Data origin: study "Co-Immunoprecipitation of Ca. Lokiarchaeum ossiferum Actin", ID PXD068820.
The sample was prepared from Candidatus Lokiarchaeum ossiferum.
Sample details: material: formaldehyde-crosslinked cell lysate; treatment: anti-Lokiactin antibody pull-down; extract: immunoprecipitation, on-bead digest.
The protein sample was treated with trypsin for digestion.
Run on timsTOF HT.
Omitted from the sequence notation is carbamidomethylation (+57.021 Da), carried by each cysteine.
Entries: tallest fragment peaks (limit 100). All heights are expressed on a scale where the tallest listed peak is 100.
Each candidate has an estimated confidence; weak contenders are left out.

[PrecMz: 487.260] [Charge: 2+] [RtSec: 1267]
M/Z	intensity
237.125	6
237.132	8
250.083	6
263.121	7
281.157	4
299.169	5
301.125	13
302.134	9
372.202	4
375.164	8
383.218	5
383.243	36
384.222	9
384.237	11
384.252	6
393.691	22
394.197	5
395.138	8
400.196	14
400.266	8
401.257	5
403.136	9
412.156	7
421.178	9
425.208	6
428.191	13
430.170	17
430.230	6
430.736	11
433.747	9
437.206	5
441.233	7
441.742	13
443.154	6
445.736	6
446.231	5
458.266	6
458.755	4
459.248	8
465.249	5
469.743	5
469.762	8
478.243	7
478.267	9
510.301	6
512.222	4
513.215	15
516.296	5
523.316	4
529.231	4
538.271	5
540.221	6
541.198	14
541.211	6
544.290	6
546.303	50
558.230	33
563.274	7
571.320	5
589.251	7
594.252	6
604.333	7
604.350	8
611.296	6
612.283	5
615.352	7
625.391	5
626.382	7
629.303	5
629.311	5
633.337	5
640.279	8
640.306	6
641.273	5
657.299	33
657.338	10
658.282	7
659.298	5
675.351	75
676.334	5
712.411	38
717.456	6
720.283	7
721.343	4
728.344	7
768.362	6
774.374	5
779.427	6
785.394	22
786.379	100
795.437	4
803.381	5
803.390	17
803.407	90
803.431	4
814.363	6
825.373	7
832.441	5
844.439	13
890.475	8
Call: GLQEYHVK
Chance of being right: 0.99
Molecular formula: C44H68N12O13
Backbone bonds with an ion: 6 of 7
From protein: phenylalanine--tRNA ligase (NEF87_002479, A0ABY6HRR2)
Location: 75-82
Organism: Candidatus Lokiarchaeum
Precursor neutral mass: 972.505 Da
Peaks accounted for: 383.243 -> y3 +HVK, 546.303 -> y4 +Y, 675.351 -> y5 +E, 803.407 -> y6 +Q, 458.755 -> y7(2+) +L, 299.169 -> b3 +GLQ, 728.344 -> b6 +EYH, 657.338 -> y5-H2O, 785.394 -> y6-H2O, 786.379 -> y6-NH3, 393.691 -> y6-NH3(2+), 281.157 -> b3-H2O, 421.178 -> internal QEY, 558.230 -> internal QEYH